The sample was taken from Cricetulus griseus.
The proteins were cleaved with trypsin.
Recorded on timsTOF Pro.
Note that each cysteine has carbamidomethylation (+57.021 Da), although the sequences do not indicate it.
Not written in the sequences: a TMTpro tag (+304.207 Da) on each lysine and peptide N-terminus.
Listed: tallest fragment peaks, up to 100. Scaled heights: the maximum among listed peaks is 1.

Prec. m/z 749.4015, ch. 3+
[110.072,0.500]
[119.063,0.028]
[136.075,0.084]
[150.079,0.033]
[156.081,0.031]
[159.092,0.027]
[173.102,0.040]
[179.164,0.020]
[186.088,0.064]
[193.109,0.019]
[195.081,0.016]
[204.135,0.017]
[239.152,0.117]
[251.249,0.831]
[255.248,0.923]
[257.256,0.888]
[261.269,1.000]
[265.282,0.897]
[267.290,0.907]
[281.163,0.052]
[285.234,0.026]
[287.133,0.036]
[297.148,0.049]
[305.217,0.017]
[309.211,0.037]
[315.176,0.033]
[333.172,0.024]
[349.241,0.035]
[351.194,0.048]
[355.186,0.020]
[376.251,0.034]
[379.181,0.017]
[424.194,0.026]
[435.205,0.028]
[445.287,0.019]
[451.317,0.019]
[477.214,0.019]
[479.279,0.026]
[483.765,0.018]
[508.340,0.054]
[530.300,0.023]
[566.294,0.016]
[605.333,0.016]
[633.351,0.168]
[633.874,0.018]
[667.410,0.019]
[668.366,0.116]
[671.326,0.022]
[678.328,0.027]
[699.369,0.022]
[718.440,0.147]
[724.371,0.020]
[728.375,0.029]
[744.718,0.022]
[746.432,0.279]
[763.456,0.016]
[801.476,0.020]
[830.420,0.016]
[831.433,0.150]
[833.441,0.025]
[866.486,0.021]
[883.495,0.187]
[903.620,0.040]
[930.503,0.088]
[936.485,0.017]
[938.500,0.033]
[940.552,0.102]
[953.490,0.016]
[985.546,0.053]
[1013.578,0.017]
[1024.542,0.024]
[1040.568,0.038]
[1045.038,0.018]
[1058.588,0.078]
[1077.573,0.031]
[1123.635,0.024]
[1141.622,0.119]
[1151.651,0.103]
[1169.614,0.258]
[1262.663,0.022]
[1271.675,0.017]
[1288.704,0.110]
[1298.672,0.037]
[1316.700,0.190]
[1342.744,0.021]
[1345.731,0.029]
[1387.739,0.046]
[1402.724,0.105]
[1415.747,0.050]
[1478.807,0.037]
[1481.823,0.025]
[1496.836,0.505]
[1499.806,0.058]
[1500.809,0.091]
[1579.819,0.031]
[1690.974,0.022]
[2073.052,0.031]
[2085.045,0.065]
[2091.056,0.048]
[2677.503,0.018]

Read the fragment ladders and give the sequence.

The precursor is at m/z 749.4015, its charge is 3+, and its neutral mass is 2245.183 Da.

From the C-terminus, the y series, with water plus one proton (19.018) as its origin:
y1 451.317: +432.299 = K(+304.21)
y2 508.340: +57.023 = G
y3 668.366: +160.026 = C(+57.02)
y4 831.433: +163.067 = Y
y5 930.503: +99.070 = V
y6 1077.573: +147.070 = F
y8 1262.663: +185.090 = perhaps A + N, or G + Q (order unknown)
Mass difference, last y ion to MH+: 983.53 = residues left unassigned

In the b series, reading runs from the N-terminus and begins at a proton (1.007):
b1 376.251: +375.244 = A with the terminal +304.21
b? 633.351: +257.100 = perhaps A + W, or C(+57.02) + P, or E + Q (order unknown)
b? 746.432: +113.081 = L/I
b? 883.495: +137.063 = H
b? 1169.614: +286.119 = residues left unassigned
b? 1316.700: +147.086 = F

b 883.495 plus y 1262.663 differs from the neutral mass plus two protons by 101.04 = T

So far the sequence reads A[257.100 Da]LHT[185.090 Da]FVYCGK, with masses in place of the unread parts. L is written for L/I.

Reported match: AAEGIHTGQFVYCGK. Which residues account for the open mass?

257.100 Da is AEG, whose residues add up to 257.101.
185.090 Da is GQ, whose residues add up to 185.080.
The peptide's calculated mass is 2245.181 Da.

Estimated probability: 99%
Fragment annotation:
imm. H	110.072
imm. Y	136.075
int(TGQ)	287.133
b1	376.251
int(HTGQ)	424.194
y1	451.317
b7-H2O²⁺	483.765
y2	508.340
b4	633.351
y3	668.366
b11-H2O²⁺	699.369
a5	718.440
b5	746.432
y4	831.433
b6	883.495
y5	930.503
y6	1077.573
a9	1141.622
b9	1169.614
y8	1262.663
b10-H2O	1298.672
b10	1316.700
b11	1415.747